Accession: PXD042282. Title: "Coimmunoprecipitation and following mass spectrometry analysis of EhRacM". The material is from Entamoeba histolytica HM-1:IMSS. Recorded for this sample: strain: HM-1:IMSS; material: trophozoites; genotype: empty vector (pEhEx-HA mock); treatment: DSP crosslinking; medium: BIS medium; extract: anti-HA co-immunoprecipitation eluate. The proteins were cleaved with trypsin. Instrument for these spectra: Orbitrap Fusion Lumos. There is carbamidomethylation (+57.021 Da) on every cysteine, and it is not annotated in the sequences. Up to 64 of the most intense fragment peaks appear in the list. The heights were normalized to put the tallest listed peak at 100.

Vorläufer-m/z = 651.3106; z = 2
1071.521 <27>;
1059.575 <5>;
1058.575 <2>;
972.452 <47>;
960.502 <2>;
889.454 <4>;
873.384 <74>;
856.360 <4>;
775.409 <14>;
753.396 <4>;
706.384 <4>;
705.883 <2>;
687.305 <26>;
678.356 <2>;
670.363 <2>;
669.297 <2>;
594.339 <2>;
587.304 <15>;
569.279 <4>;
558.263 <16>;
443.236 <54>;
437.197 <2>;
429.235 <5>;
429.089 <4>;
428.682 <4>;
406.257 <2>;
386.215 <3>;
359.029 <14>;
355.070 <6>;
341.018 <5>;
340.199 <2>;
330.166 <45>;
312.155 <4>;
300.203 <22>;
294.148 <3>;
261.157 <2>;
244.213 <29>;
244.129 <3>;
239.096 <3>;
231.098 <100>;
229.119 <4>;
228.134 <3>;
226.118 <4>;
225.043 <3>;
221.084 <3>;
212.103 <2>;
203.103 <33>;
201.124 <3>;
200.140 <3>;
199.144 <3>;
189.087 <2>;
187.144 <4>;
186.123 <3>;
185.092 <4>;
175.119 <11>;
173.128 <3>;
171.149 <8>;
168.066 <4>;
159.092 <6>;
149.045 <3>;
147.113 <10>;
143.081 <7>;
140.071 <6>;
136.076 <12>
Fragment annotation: 175.12 y1; 386.22 y3; 443.24 y4; 558.26 y5; 687.31 y6; 873.38 y7; 437.20 y7++; 972.45 y8; 1071.52 y9; 231.10 b2; 330.17 b3; 429.24 b4; 669.30 y6-H2O; 856.36 y7-NH3; 428.68 y7-NH3++; 312.16 b3-H2O; 203.10 a2; 171.15 internal-VV-CO; 199.14 internal-VV; 201.12 internal-EV-CO; 212.10 internal-PN; 229.12 internal-EV; 159.09 immonium W
Possible sequences:
- TEVVWEDGPNR - 99%
Calculated mass: 1300.6048 Da
Precursor error: +1.4 ppm
Bond coverage: 8 of 10
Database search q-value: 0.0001
Species: Entamoeba histolytica
Order not fixed by the main ion series: T1-E2, P9-N10